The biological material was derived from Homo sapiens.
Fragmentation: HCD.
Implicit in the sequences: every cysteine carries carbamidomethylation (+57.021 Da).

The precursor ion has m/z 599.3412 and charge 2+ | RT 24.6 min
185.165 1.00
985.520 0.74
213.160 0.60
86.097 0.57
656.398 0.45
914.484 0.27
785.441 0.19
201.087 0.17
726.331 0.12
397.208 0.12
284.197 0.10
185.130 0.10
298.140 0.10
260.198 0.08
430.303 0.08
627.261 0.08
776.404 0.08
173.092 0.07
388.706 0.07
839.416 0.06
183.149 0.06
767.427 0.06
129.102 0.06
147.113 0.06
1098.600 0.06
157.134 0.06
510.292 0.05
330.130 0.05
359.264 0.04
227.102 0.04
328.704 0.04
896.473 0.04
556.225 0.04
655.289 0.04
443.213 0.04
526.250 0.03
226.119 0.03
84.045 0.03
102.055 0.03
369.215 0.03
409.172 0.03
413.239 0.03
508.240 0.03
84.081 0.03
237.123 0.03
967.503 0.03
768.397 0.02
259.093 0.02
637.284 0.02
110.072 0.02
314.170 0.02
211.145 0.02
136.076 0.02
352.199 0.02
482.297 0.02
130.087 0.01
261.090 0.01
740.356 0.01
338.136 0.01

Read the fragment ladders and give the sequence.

Precursor m/z 599.3412, charge 2+, neutral mass 1196.668 Da.

y series | from C-terminus | start H2O + H+ (19.018):
y1 147.113: +128.095 = K
y2 260.198: +113.085 = L/I
y3 359.264: +99.066 = V
y4 430.303: +71.039 = A
y6 656.398: +226.095 = a gap that may be E + P (this step gives no order)
y7 785.441: +129.043 = E
y8 914.484: +129.043 = E
y9 985.520: +71.036 = A
y10 1098.600: +113.080 = L/I
Remainder from the last y ion to MH+: 99.08 = V

b fragments, read from the N-terminus, starting with one proton (1.007):
b2 213.160: +212.153 = a gap that may be L/I + V (this step gives no order)
b3 284.197: +71.037 = A
b4 413.239: +129.042 = E
b ion 839.416: +426.177 = an open gap
Final b -> MH+ less water: 340.25 = an open gap

Combined: VLAEE[226.095]AVLK. These steps give only the mass of each gap. Read L as L or I.

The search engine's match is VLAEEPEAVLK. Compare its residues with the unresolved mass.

PE weighs 226.095, for the gap of 226.095.
The peptide's calculated mass is 1196.665 Da.

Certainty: 0.99
Ion assignments:
| m/z | ion |
|---|---|
| 185.165 | a2 |
| 985.520 | y9 |
| 213.160 | b2 |
| 86.097 | imm(L/I) |
| 656.398 | y6 |
| 914.484 | y8 |
| 785.441 | y7 |
| 201.087 | AE internal |
| 397.208 | PEAV internal |
| 284.197 | b3 |
| 185.130 | LA internal |
| 298.140 | PEA internal |
| 260.198 | y2 |
| 430.303 | y4 |
| 173.092 | AE-CO internal |
| 839.416 | b8 |
| 767.427 | y7-H2O |
| 129.102 | y1-H2O |
| 147.113 | y1 |
| 1098.600 | y10 |
| 157.134 | LA-CO internal |
| 510.292 | PEAVL internal |
| 330.130 | AEE internal |
| 359.264 | y3 |
| 227.102 | EP internal |
| 328.704 | y6++ |
| 896.473 | y8-H2O |
| 443.213 | LAEE internal |
| 84.045 | imm(E-H2O) |
| 102.055 | imm(E) |
| 413.239 | b4 |
| 84.081 | imm(K-NH3) |
| 967.503 | y9-H2O |
| 259.093 | EE internal |
| 314.170 | LAE internal |
| 130.087 | y1-NH3 |